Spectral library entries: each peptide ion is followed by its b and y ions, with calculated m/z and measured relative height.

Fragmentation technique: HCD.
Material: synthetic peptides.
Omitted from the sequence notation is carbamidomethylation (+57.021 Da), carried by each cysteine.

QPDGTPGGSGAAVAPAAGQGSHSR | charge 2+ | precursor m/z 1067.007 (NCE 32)
175.119 7 y1+
262.151 6 y2+
399.210 9 y3+
499.215 8 b5+
543.263 10 y5+
569.292 4 y12++
728.343 19 y7+
799.381 11 y8+
817.903 46 y19++
870.418 6 y9+
896.938 4 y21++
967.470 100 y10+
1038.508 74 y11+
1137.576 19 y12+
1208.613 17 y13+
1279.650 4 y14+
1336.672 17 y15+
1423.704 10 y16+
1480.725 7 y17+
1634.799 46 y19+
1792.869 3 y21+

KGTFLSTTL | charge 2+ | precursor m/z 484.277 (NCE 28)
132.102 96 y1+
186.124 2 b2+
233.150 81 y2+
274.166 3 b5++
287.171 4 b3+
317.682 2 b6++
334.197 5 y3+
418.729 1 b8++
421.229 4 y4+
434.240 13 b4+
534.313 2 y5+
547.324 39 b5+
634.356 26 b6+
681.382 2 y6+
735.404 62 b7+
782.429 2 y7+
836.451 100 b8+

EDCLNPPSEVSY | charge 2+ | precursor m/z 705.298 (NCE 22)
182.081 8 y1+
269.113 19 y2+
368.182 2 y3+
405.107 7 b3+
518.192 6 b4+
632.234 37 b5+
681.309 4 y6+
778.362 100 y7+
892.405 3 y8+
1042.415 5 b9+
1141.483 11 b10+
1228.515 2 b11+

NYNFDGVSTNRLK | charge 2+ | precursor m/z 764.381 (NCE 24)
147.113 10 y1+
260.197 10 y2+
278.114 67 b2+
392.156 29 b3+
437.759 7 y8++
530.341 6 y4+
539.225 17 b4+
568.807 10 y10++
625.828 73 y11++
631.389 9 y5+
654.252 33 b5+
691.328 13 b12++
707.360 27 y12++
718.421 62 y6+
810.342 15 b7+
874.510 100 y8+
989.537 47 y9+
1136.606 39 y10+
1250.649 54 y11+
1268.565 7 b11+
1381.650 9 b12+

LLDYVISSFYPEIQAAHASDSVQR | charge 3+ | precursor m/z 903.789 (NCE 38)
175.119 28 y1+
227.175 46 b2+
303.178 7 y2+
342.202 100 b3+
450.220 10 y8++
489.278 64 y4+
505.266 15 b4+
585.286 4 y11++
604.305 16 y5+
641.829 15 y12++
691.337 21 y6+
706.350 4 y13++
754.876 51 y14++
762.374 41 y7+
836.408 10 y15++
899.433 42 y8+
953.458 9 y17++
970.470 39 y9+
1041.507 43 y10+
1169.566 35 y11+
1282.650 14 y12+
1411.692 10 y13+
1508.745 79 y14+
1671.808 6 y15+

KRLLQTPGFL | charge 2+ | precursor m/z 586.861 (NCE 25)
132.102 10 y1+
279.170 17 y2+
285.203 3 b2+
336.192 2 y3+
370.742 1 b6++
398.287 2 b3+
419.269 5 b7++
433.245 64 y4+
447.780 14 b8++
511.371 6 b4+
521.314 100 b9++
534.292 16 y5+
639.430 22 b5+
662.351 2 y6+
740.478 49 b6+
888.519 2 y8+
894.552 16 b8+
1041.620 6 b9+
1044.620 3 y9+

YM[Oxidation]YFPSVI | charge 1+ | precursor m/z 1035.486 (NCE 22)
231.170 2 y2+
311.106 21 b2+
318.202 1 y3+
415.255 100 y4+
474.169 44 b3+
562.324 23 y5+
621.238 74 b4+
718.291 6 b5+
725.387 14 y6+
805.323 10 b6+
904.391 56 b7+

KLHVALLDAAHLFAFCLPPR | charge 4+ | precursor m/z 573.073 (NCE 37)
175.119 31 y1+
185.116 8 y3++
272.172 16 y2+
275.179 3 b5++
369.224 100 y3+
379.245 8 b3+
478.314 5 b4+
482.309 25 y4+
549.351 5 b5+
585.343 30 b11++
641.885 23 b12++
662.435 8 b6+
715.419 19 b13++
750.938 25 b14++
775.519 3 b7+
789.408 5 y6+
824.472 6 b15++
860.445 3 y7+
961.583 3 b9+
1007.513 7 y8+
1032.620 15 b10+
1120.597 3 y9+
1257.656 4 y10+

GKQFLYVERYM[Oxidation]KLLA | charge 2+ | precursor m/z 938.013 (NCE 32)
186.124 100 b2+
203.139 10 y2+
314.182 94 b3+
444.318 22 y4+
461.251 64 b4+
574.335 59 b5+
642.840 8 b10++
716.358 22 b11++
737.398 24 b6+
780.406 62 b12++
781.426 8 y12++
836.466 21 b7+
836.948 100 b13++
845.455 10 y13++
893.490 58 b14++
910.518 13 y7+
1039.560 31 y8+
1121.610 20 b9+
1138.629 38 y9+
1284.674 14 b10+
1301.692 88 y10+
1414.776 38 y11+
1431.709 11 b11+
1561.845 33 y12+
1672.888 7 b13+

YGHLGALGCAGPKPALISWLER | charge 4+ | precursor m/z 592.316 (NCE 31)
175.119 15 y1+
300.150 4 b6++
302.166 8 y4++
304.162 14 y2+
345.682 11 y5++
358.151 15 b3+
417.246 44 y3+
471.235 7 b4+
484.247 3 b15+++
528.257 5 b5+
599.294 12 b6+
603.325 39 y4+
683.896 5 y12++
690.348 100 b14++
690.357 100 y5+
712.378 17 b7+
719.414 11 y13++
725.867 28 b15++
769.399 14 b8+
782.409 63 b16++
803.441 12 y6+
838.951 14 b17++
882.467 5 b18++
929.430 8 b9+
1000.467 8 b10+
1057.488 9 b11+
1084.615 8 y9+

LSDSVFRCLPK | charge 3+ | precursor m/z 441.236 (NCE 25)
147.113 1 y1+
201.123 4 b2+
244.166 7 y2+
316.150 1 b3+
337.194 1 y5++
357.250 1 y3+
403.182 1 b4+
403.214 1 b7++
410.729 1 y6++
460.263 1 y7++
483.229 1 b8++
503.779 11 y8++
517.280 1 y4+
561.292 34 y9++
588.298 1 b10++
604.808 100 y10++
673.381 1 y5+
805.420 1 b7+
820.450 1 y6+
919.518 1 y7+
965.451 4 b8+
1006.550 1 y8+
1078.535 1 b9+

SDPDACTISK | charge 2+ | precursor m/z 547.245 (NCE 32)
147.113 6 y1+
203.066 8 b2+
234.145 7 y2+
300.119 1 b3+
340.176 1 y6++
347.229 2 y3+
397.689 1 y7++
446.216 100 y8++
448.277 3 y4+
486.183 1 b5+
503.729 1 y9++
608.307 5 y5+
679.344 16 y6+
794.371 23 y7+
891.424 20 y8+
1006.451 1 y9+

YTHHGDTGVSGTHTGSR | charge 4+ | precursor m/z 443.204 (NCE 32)
175.119 8 y1+
265.118 13 b2+
279.143 20 y5++
319.172 22 y3+
329.667 12 y6++
356.146 18 b6++
358.178 8 y7++
401.694 100 y8++
406.670 10 b7++
420.220 63 y4+
435.180 20 b8++
451.228 24 y9++
456.880 35 y14+++
479.739 31 y10++
502.566 27 y15+++
530.263 35 y11++
536.249 39 y16+++
557.279 29 y5+
684.816 45 y14++
711.284 12 b6+
715.348 18 y7+
802.380 34 y8+
869.354 15 b8+

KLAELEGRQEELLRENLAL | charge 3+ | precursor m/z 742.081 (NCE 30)
132.102 4 y1+
203.139 2 y2+
242.186 3 b2+
313.223 1 b3+
642.333 1 b11++
742.415 100 y12++
770.926 8 y13++
835.447 5 y14++
891.989 9 y15++
955.010 4 b16++
956.510 12 y16++
992.029 55 y17++
1011.553 2 b17++
1047.071 3 b18++
1048.571 33 y18++
1070.620 2 y9+